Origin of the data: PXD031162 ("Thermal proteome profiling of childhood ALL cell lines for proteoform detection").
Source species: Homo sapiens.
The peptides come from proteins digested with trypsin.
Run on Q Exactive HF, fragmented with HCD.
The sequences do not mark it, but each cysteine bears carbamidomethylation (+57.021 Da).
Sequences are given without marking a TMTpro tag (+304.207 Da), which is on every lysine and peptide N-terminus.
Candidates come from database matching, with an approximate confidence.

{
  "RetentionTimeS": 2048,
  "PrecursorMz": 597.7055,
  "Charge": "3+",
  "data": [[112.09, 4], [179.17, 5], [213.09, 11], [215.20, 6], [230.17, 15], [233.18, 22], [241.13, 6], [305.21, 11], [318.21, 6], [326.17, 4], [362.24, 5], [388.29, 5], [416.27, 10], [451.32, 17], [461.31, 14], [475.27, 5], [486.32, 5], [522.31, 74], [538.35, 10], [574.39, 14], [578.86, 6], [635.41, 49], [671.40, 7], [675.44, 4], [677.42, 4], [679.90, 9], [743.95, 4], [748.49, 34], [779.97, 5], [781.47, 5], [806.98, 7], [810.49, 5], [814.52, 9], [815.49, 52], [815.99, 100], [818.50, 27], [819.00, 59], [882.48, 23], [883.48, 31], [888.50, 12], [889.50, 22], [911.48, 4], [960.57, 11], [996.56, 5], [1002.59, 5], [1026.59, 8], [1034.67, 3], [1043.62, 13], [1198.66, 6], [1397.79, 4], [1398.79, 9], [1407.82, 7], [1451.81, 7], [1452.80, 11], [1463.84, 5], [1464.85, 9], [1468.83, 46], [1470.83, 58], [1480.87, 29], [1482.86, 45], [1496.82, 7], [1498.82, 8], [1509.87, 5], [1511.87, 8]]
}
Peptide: GVITRPDLPSK (prob. 0.99)
Formula: C68[13C]14H141N17[15N]4O22
Theoretical neutral mass: 1790.0911 Da
Bond coverage: 9 of 10
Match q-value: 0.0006
From protein: Structural maintenance of chromosomes flexible hinge domain-containing protein 1 (SMCHD1, A6NHR9)
Protein positions: 581-591
Residues the ladder does not order: P6-D7
Marked peaks: {"imm R-NH3": 112.09, "intact tag": 305.21, "y(3)²⁺": 318.21, "PDL internal": 326.17, "b(1)": 362.24, "b(5)²⁺": 416.27, "y(1)": 451.32, "b(2)": 461.31, "b(7)²⁺": 522.31, "y(2)": 538.35, "b(3)": 574.39, "b(8)²⁺": 578.86, "y(3)": 635.41, "b(4)": 675.44, "y(4)": 748.49, "b(5)-NH3": 814.52, "y(6)": 960.57, "b(7)-NH3": 1026.59, "b(7)": 1043.62}